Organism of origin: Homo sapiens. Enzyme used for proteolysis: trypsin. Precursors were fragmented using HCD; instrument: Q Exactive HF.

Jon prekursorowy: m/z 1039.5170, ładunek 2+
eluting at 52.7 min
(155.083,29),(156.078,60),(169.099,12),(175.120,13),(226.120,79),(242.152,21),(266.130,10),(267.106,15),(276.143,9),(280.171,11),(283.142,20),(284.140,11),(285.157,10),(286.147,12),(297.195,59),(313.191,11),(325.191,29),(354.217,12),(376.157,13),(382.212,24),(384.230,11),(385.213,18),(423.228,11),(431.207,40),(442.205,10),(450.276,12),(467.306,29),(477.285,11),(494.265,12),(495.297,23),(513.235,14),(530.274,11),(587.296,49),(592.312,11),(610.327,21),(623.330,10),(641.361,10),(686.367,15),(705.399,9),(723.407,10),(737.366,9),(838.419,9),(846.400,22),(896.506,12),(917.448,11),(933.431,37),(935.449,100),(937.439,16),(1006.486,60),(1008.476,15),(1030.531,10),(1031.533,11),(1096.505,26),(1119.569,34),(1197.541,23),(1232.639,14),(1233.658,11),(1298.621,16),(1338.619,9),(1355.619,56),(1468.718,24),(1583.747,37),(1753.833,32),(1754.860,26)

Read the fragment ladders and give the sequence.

With a charge of 2+, the precursor at m/z 1039.5170 amounts to 2077.019 Da as a neutral molecule.

y series (read from the C-terminus; start 19.018, water plus a proton):
y1 156.078: +137.060 = H
y2 284.140: +128.062 = Q
y3 431.207: +147.067 = F
y4 530.274: +99.067 = V
y5 587.296: +57.022 = G
y6 686.367: +99.071 = V
y7 846.400: +160.033 = C(+57.02)
y8 933.431: +87.031 = S
y9 1096.505: +163.074 = Y
y10 1197.541: +101.036 = T
y12 1355.619: +158.078 = a gap (could be A + S, or G + T, in either order)
y13 1468.718: +113.099 = L/I
y14 1583.747: +115.029 = D
y16 1753.833: +170.086 = a gap (could be A + V, or G + L/I, in either order)
Last y ion to MH+: 324.19 = a gap that this step does not resolve

Here is the b series, read from the N-terminus and starting from a proton (1.007):
b2 155.083: +154.076 = a gap (could be G + P, in either order)
b3 226.120: +71.037 = A
b4 325.191: +99.071 = V
b5 382.212: +57.021 = G
b6 495.297: +113.085 = L/I
b7 610.327: +115.030 = D
b8 723.407: +113.080 = L/I
b? 1232.639: +509.232 = a gap that this step does not resolve

From these steps alone: [154.076]AVGLDL[158.078]TYSC(+57.02)VGVFQH. Each L may be isoleucine.

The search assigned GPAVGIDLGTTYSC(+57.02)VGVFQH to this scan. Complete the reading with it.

154.076 Da is GP, whose residues add up to 154.074.
158.078 Da is GT, whose residues add up to 158.069.
The whole peptide comes to 2076.994 Da, against 2077.019 measured.

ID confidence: very strong
Explained peaks: 155.083 b2, 156.078 y1, 169.099 internal-PA, 226.120 b3, 267.106 y2-17, 284.140 y2, 297.195 a4, 325.191 b4, 354.217 a5, 382.212 b5, 385.213 internal-VGID, 431.207 y3, 477.285 b6-18, 495.297 b6, 530.274 y4, 587.296 y5, 592.312 b7-18, 610.327 b7, 686.367 y6, 705.399 b8-18, 723.407 b8, 846.400 y7, 933.431 y8, 1096.505 y9, 1197.541 y10, 1232.639 b13, 1355.619 y12, 1468.718 y13, 1583.747 y14, 1753.833 y16